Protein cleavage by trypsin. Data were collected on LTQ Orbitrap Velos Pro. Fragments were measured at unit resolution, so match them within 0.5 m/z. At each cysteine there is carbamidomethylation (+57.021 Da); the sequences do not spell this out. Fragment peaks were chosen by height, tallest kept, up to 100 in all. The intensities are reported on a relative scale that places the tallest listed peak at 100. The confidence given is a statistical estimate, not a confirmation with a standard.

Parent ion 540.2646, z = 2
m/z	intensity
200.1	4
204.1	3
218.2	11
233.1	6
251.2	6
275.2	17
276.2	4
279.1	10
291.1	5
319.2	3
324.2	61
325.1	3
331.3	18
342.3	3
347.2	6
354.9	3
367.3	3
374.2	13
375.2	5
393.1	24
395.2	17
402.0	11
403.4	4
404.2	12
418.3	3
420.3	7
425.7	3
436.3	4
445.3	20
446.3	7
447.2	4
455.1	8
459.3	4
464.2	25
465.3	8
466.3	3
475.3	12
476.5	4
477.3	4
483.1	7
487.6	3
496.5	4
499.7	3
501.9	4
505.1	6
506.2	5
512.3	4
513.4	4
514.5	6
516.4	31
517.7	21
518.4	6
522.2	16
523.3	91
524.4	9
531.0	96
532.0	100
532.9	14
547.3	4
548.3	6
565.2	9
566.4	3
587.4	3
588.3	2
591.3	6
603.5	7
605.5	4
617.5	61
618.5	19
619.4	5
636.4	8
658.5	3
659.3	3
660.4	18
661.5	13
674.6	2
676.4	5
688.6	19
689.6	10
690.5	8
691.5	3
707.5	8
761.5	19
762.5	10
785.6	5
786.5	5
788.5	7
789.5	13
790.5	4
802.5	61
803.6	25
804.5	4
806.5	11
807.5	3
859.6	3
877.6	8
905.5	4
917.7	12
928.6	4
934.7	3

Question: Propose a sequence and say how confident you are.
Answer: GGGFTGQAGATR
Est. probability: 99%
Close rivals: nothing close

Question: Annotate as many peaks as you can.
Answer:
- 531.0: precursor-H2O 2+
- 761.5: y8
- 660.4: y7
- 475.3: y5
- 404.2: y4
- 762.5: y8 13C
- 455.1: y9 2+
- 420.3: b5
- 603.5: y6
- 347.2: y3
- 676.4: b8
- 291.1: a4
- 905.5: b11
- 477.3: b6
- 459.3: b6-H2O
- 605.5: b7
- 659.3: b8-NH3
- 658.5: b8-H2O
- 319.2: b4
- 587.4: b7-H2O

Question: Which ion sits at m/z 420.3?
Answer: The ion b5 gives the peak at m/z 420.3; it corresponds to the first 5 residues (GGGFT), charge 1+.

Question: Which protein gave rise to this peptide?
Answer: Small ribosomal subunit protein uS9 (rpsI, A0AAE2EIW0, Mycoplasma mycoides), residues 71 to 82.